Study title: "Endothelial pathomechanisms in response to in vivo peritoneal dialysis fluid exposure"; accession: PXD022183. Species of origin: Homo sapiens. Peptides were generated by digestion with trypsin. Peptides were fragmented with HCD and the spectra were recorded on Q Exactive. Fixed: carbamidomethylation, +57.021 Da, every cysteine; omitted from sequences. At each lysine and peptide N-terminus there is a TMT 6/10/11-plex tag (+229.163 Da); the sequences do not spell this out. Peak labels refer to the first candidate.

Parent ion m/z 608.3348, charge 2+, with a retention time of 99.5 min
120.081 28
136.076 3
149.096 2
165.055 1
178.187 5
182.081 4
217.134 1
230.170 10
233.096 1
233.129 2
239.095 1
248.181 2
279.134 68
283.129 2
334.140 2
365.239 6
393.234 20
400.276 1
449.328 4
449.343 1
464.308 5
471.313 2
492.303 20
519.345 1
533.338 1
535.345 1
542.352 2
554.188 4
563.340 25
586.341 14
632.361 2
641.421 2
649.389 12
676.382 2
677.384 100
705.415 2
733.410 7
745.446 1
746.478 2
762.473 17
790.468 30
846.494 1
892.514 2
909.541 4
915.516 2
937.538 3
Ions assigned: 182.081 -> y1+ +Y; 279.134 -> y2+ +P; 393.234 -> b1+ +Y; 492.303 -> b2+ +V; 563.340 -> b3+ +A; 677.384 -> b4+ +N; 790.468 -> b5+ +I; 937.538 -> b6+ +F; 365.239 -> a1+; 464.308 -> a2+; 535.345 -> a3+; 649.389 -> a4+; 762.473 -> a5+; 909.541 -> a6+; 120.081 -> immonium F; 136.076 -> immonium Y; 230.170 -> tag ion
Candidates, best first:
#1 YVANIFPY - very likely, 95%
#2 YVANLFPY - long shot, 5%
PTMs: only the fixed ones; Elemental formula: C58[13C]4H87N10[15N]O14; Precursor mass error: +1.0 ppm; Explained intensity: 84%; Neutral mass: 1214.655 Da; Residues whose order the peaks leave open: none